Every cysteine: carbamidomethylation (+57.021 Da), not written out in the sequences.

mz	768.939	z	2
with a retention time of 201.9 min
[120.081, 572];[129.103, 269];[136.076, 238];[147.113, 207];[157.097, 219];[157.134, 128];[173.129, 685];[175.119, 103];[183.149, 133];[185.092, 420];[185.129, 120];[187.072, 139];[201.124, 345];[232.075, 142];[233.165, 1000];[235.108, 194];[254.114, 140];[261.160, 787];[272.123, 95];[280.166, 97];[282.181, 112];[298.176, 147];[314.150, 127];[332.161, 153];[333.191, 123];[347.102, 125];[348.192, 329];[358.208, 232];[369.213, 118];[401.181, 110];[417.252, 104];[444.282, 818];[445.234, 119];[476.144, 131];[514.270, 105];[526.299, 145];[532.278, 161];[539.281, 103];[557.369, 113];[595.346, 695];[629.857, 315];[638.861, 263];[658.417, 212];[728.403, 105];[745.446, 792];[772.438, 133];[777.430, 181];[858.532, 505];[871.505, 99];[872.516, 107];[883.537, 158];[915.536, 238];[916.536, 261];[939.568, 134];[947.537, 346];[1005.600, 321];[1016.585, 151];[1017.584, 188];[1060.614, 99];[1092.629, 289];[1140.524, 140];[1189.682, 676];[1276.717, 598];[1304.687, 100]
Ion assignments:
- 147.113: y1
- 444.282: y4
- 557.369: y5
- 658.417: y6
- 745.446: y7
- 858.532: y8
- 1005.600: y9
- 1092.629: y10
- 1189.682: y11
- 595.346: y11²⁺
- 1276.717: y12
- 638.861: y12²⁺
- 261.160: b2
- 348.192: b3
- 532.278: b5
- 129.103: y1-H2O
- 629.857: y12-H2O²⁺
- 514.270: b5-H2O
- 233.165: a2
- 157.097: internal SP-CO
- 173.129: internal LS-CO
- 185.092: internal SP
- 201.124: internal LS
- 235.108: internal FS
- 254.114: internal SPS-H2O
- 272.123: internal SPS
- 280.166: internal PTV-H2O
- 298.176: internal PTV
- 314.150: internal FSP-H2O
- 332.161: internal FSP
- 120.081: imm F
Proposed peptide: IFSPSFLSTLPTVK
Probability: 99%
Other possibilities: none in contention
Modified residues: none
Calculated mass: 1535.8599 Da
Share of listed intensity explained: 71%
Cleavages seen: 10 of 13
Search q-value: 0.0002
Precursor neutral mass: 1535.863 Da
Order not shown by the fragments: I1-F2, P11-V13
Probable co-eluting peptide: KM(+15.99)ALQALVGEQVTPSMLNLLK (3+, m/z 767.43): b7 772.438, b8 871.505, y8 915.536, y9 1016.585

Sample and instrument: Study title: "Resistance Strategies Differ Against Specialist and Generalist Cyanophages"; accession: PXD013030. Sample conditions: organism: Synechococcus; treatment: cyanophage infection. Proteolysis: trypsin. Spectra were acquired by HCD fragmentation; the instrument was Q Exactive.